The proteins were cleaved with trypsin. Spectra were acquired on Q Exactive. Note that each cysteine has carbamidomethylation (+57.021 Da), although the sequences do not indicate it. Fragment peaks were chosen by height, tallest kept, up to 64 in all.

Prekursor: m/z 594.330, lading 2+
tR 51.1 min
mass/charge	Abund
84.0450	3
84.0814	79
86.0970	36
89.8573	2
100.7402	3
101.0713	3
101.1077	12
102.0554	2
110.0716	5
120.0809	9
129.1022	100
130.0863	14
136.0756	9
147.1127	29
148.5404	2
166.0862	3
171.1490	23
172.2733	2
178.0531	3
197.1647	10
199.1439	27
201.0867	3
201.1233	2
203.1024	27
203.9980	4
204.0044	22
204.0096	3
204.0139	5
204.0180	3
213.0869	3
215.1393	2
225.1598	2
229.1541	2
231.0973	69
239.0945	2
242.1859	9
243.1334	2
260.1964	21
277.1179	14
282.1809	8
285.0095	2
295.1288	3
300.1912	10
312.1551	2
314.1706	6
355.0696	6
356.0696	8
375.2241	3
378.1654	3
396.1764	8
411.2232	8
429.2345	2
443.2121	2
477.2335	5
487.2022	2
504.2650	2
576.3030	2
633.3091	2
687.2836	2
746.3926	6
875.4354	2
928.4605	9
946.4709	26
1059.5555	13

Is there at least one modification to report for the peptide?
No, there is none to report.

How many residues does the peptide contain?
10 residues.

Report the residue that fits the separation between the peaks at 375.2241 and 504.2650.
The gap equals 129.0409 and corresponds to glutamate (E), which has a residue mass of 129.0426.

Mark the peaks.
y1+ +K at 147.1127; y2+ +L at 260.1964; y3+ +D at 375.2241; y4+ +E at 504.2650; y5+ +E at 633.3091; y6+ +L at 746.3926; y7+ +E at 875.4354; y8+ +A at 946.4709; y9+ +L at 1059.5555; b2+ +KL at 242.1859; b8+ at 928.4605; y1-H2O+ at 129.1022; y1-NH3+ at 130.0863; b2-NH3+ at 225.1598; a1+ at 101.1077; int. LAE at 314.1706; int. AELE at 443.2121; int. LEED at 487.2022; E-H2O immonium at 84.0450; K-NH3 immonium at 84.0814; L/I immonium at 86.0970; E immonium at 102.0554

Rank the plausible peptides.
- KLAELEEDLK (0.99)